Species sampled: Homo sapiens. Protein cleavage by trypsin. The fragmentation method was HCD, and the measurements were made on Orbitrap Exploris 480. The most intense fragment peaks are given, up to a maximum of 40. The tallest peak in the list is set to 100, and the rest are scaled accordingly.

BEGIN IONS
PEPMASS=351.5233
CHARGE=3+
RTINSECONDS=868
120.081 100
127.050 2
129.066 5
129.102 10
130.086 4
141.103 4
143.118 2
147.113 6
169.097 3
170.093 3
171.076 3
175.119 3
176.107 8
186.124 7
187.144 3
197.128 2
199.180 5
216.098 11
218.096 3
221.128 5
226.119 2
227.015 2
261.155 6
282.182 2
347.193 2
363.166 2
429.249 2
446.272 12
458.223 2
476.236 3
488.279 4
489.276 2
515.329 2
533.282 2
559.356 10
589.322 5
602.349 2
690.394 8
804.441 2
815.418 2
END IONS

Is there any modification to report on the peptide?
The answer is yes: carbamidomethylation on K6.

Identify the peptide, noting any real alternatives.
1) FTNMLK(+57.02)NK, 90%

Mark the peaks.
147.113 [y1], 261.155 [y2], 446.272 [y3], 559.356 [y4], 690.394 [y5], 804.441 [y6], 363.166 [b3], 129.102 [y1-H2O], 130.086 [y1-NH3], 429.249 [y3-NH3], 221.128 [a2], 216.098 [internal-TN], 120.081 [F immonium]

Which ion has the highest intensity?
The ion F immonium gives the peak at m/z 120.081; it corresponds to the immonium ion of phenylalanine.

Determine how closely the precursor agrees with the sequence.
From the calculated m/z, 351.5234, an error of -0.4 ppm follows.